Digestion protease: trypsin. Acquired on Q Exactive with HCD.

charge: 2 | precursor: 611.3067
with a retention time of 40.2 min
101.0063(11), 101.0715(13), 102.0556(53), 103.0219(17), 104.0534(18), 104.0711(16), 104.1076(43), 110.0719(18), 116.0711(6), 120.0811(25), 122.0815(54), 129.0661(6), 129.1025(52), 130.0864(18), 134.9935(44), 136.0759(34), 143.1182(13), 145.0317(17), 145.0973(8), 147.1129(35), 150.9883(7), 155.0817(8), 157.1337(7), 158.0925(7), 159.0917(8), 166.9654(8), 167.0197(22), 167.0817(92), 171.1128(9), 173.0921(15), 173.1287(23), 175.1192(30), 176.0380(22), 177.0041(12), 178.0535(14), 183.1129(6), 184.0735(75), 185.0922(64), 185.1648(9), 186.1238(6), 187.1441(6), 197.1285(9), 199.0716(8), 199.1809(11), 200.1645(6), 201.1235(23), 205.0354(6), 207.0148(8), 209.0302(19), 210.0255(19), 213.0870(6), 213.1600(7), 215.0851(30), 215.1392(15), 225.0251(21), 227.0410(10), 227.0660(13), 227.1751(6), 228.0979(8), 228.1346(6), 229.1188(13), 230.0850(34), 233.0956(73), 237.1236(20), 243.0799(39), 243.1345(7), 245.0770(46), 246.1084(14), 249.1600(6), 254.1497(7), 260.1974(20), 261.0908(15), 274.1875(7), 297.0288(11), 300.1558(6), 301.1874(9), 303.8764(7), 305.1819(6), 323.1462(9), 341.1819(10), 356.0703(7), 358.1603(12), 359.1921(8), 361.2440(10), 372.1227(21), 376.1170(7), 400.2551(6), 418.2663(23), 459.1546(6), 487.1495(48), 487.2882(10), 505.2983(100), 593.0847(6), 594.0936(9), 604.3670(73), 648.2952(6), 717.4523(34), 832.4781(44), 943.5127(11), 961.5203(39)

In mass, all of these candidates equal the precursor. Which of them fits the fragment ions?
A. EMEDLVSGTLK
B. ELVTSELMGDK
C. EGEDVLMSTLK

Final answer: A, EMEDLVSGTLK. The b and y ion matches total 10 for A, 2 for B and 3 for C.

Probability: 99%
What each peak is: 505.2983 y5, 604.3670 y6, 233.0956 a2, 102.0556 a1, 129.1025 y1-H2O, 487.1495 b4-H2O, 832.4781 y8, 243.0799 b2-H2O, 961.5203 y9, 147.1129 y1, 717.4523 y7, 418.2663 y4, 372.1227 b3-H2O, 260.1974 y2, 104.0534 imm M, 130.0864 y1-NH3, 261.0908 b2, 246.1084 internal-SGT, 358.1603 internal-EDL, 943.5127 y9-H2O, 487.2882 y5-H2O, 361.2440 y3, 228.0979 internal-SGT-H2O, 359.1921 internal-SGTL, 376.1170 internal-MED, 400.2551 y4-H2O